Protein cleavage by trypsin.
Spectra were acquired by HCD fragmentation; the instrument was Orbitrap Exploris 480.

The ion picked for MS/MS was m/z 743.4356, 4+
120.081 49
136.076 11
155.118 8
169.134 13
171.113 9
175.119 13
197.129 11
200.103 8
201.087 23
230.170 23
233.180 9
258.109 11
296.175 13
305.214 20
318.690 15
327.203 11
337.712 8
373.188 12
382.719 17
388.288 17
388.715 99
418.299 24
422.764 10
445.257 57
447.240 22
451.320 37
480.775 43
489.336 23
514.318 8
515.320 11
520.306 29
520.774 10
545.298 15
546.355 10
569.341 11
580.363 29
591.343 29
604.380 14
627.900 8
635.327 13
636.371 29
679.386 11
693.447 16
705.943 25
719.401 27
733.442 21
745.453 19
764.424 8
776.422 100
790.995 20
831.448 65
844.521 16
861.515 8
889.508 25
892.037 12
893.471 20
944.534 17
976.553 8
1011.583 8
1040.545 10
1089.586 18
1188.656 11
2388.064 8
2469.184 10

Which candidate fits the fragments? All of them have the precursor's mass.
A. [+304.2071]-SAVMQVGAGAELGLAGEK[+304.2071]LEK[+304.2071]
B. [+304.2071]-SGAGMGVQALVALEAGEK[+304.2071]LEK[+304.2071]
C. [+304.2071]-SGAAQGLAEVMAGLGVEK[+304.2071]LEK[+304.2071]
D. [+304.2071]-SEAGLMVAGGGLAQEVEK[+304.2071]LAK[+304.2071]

The answer is [+304.2071]-SGAAQGLAEVMAGLGVEK[+304.2071]LEK[+304.2071], option C. Number of matched b and y ions: 4 for A, 5 for B, 14 for C and 2 for D.

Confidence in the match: 99%
Annotation: 451.320 y1+, 580.363 y2+, 693.447 y3+, 627.900 y5++, 705.943 y7++, 790.995 y9++, 892.037 y11++, 520.306 b3+, 591.343 b4+, 719.401 b5+, 776.422 b6+, 889.508 b7+, 1089.586 b9+, 1188.656 b10+, 861.515 a7+, 200.103 int(GAA), 327.203 int(GLGV), 373.188 int(MAGL), 305.214 cleaved tag